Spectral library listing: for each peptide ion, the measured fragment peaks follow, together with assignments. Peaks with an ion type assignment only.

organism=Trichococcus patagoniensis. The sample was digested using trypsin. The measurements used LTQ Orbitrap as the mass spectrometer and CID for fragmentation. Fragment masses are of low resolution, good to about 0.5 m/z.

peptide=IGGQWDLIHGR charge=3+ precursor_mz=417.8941
298.2, Intensität 44 "y5++";
355.6, Intensität 24 "y6++";
369.1, Intensität 37 "y3+";
448.5, Intensität 63 "y7++";
482.2, Intensität 24 "y4+";
503.8, Intensität 25 "y8-H2O++";
541.2, Intensität 298 "y9++";
569.9, Intensität 999 "y10++";
657.1, Intensität 41 "b6+";
710.2, Intensität 22 "y6+"
Confidence in the match: 0.99